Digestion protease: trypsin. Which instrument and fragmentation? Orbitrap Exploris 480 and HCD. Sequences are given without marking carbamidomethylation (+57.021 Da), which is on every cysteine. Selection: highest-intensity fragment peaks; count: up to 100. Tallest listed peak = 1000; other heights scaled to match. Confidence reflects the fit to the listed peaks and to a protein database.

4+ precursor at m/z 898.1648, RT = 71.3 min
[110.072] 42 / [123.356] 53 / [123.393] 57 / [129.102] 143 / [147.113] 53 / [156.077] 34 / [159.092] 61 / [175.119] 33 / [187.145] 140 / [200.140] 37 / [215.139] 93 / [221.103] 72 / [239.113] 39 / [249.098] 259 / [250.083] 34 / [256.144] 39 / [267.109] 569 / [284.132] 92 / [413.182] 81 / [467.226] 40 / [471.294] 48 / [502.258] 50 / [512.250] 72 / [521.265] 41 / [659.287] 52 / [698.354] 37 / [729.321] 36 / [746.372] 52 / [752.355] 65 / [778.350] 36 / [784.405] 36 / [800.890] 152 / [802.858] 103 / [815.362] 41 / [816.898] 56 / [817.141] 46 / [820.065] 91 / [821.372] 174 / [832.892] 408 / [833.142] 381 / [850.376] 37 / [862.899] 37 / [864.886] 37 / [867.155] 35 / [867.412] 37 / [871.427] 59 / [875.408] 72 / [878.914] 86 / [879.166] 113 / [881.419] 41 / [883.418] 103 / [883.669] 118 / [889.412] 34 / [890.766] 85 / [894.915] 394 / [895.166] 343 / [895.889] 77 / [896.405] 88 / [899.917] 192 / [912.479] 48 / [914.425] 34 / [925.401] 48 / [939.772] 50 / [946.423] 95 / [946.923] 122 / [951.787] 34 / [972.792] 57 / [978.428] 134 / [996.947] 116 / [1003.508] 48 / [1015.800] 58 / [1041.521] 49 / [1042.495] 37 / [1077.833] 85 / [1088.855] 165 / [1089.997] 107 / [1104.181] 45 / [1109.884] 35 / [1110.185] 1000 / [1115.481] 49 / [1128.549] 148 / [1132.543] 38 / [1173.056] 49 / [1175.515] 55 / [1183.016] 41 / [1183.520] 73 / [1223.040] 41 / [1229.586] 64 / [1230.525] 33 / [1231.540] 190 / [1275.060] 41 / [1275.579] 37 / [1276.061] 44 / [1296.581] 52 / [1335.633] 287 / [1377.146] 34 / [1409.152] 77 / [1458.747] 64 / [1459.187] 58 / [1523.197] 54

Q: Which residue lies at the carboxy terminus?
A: Arginine, written R.

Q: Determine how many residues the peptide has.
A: Residues: 32.

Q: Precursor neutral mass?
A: First m/z − 1.00728, then × 4: 3588.630 Da.

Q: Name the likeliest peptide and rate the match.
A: {"TLAKPADSQESPGEWTTWFNIDHPGGQGDYER": "99%"}

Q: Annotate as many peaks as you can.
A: y1+ 175.119; y3+ 467.226; y9+ 978.428; y10+ 1115.481; y11+ 1230.525; y13++ 729.321; y14++ 802.858; y15++ 895.889; y16++ 946.423; y17++ 996.947; y20++ 1183.016; y21++ 1231.540; y21+++ 821.372; y22++ 1275.060; y22+++ 850.376; b2+ 215.139; b9+ 912.479; b10+ 1041.521; b10++ 521.265; b11+ 1128.549; y21-NH3++ 1223.040; a2+ 187.145; imm(H) 110.072; imm(W) 159.092; y16++ isotope 946.923; y20++ isotope 1183.520